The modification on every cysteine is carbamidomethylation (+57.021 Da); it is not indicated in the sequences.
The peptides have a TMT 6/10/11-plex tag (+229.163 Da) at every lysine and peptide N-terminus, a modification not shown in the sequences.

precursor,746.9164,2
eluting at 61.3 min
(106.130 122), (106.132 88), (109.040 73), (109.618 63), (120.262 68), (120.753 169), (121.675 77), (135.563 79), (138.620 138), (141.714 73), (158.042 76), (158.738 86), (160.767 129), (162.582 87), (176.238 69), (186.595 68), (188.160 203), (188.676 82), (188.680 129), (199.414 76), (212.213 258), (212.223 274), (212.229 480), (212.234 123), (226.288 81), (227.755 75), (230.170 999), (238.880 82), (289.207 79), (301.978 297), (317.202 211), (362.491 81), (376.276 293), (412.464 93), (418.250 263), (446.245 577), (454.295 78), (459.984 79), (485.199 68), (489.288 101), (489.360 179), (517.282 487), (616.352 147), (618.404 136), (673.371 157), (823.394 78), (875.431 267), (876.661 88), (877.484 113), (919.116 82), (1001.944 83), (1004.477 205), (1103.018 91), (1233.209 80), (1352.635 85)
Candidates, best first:
#1 SEAVGSDEIK: 99%
Molecular formula: C58[13C]8H111N13[15N]2O23; Calculated mass: 1491.8186 Da; Precursor mass error: -0.3 ppm; Matched intensity: 48%; Backbone bonds with an ion: 8 of 9; Protein's organism: Drosophila melanogaster; Order not fixed by the main ion series: S6-D7
Interpreted peaks:
y1 +K	376.276
y2 +I	489.360
y3 +E	618.404
y6 +GSD	877.484
b1 +S	317.202
b2 +E	446.245
b3 +A	517.282
b4 +V	616.352
b5 +G	673.371
b7 +SD	875.431
b8 +E	1004.477
a1	289.207
a2	418.250
a3	489.288
tag ion	230.170

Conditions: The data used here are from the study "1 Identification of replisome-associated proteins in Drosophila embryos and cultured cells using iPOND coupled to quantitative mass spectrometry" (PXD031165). The biological source of the sample is Drosophila melanogaster. The sample: material: whole embryos; time: 3-5 h after egg laying (post-MZT); extract: iPOND streptavidin pull-down of EdU-labelled nascent chromatin; multiplexed conditions: EdU pulse and thymidine chase replicates. Protease: trypsin. Ions fragmented via HCD.